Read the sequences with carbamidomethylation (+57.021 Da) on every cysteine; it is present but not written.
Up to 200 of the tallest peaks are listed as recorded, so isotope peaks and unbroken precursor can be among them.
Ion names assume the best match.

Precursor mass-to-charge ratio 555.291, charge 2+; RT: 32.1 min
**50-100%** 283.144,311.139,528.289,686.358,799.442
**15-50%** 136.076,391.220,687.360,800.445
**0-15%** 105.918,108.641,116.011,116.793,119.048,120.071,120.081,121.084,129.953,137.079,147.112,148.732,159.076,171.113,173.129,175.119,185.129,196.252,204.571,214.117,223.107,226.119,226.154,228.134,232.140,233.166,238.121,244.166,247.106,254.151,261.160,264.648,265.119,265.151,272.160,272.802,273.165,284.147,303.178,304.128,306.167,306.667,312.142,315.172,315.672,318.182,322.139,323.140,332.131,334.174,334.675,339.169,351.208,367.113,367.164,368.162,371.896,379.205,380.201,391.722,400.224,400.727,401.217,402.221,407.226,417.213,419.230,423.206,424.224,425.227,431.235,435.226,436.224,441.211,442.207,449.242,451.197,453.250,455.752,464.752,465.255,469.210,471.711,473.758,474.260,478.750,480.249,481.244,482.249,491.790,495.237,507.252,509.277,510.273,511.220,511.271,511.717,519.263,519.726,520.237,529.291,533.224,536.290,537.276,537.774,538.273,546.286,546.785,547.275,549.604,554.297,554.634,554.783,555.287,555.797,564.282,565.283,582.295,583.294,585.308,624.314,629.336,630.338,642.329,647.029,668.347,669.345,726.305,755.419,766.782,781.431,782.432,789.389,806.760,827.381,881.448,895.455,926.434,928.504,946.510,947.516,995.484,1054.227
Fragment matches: y8 = 799.44, a2 = 283.14, y7 = 686.36, b2 = 311.14, y5 = 528.29, Y immonium = 136.08, y8 M+1 = 800.45, y8-H2O++ = 391.22, y7 M+1 = 687.36, y6 = 629.34, parent-H2O++ = 546.29, y8-H2O = 781.43, parent++ = 555.29, a2 M+1 = 284.15, y5 M+1 = 529.29, y7-H2O = 668.35, F immonium = 120.08, b2 M+1 = 312.14, y9 = 946.51, b3 = 424.22, parent-H2O++ M+1 = 546.79, y6-H2O++ = 306.17, y8++ = 400.22, b5-H2O = 564.28, y9-H2O++ = 464.75, y8-H2O++ M+1 = 391.72, y5++ = 264.65, a5 = 554.30, y9++ = 473.76, b5 = 582.30, y8-H2O M+1 = 782.43, internal LGT = 272.16, internal FL-CO = 233.17, internal FL = 261.16, y6++ = 315.17, y9 M+1 = 947.52, y3 = 303.18, b4 = 481.24, y6 M+1 = 630.34, y7-H2O M+1 = 669.35, y8++ M+1 = 400.73, internal FLGT = 419.23, y2 = 232.14, y9-H2O++ M+1 = 465.26, y7-H2O++ = 334.68, internal FLG = 318.18, a4 = 453.25, y9++ M+1 = 474.26, b3 M+1 = 425.23, y4 = 431.24, b5 M+1 = 583.29, b5-H2O M+1 = 565.28, Y immonium M+1 = 137.08, y1 = 175.12, internal LG = 171.11, y6-H2O++ M+1 = 306.67, internal LGT-H2O = 254.15, y9-H2O = 928.50, y5++ M+1 = 265.15, internal GT = 159.08, y6++ M+1 = 315.67, internal PQ = 226.12, b7-H2O = 789.39, b4 M+1 = 482.25, internal LGT M+1 = 273.17, F immonium M+1 = 121.08
Putative peptide: YFLGTPQAGR
P(correct): 99%
Elemental formula: C51H76N14O14; Calculated monoisotopic mass: 1108.5665 Da; Share of listed intensity explained: 93%

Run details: Fragmentation method: HCD. These are synthetic peptides, not a digest.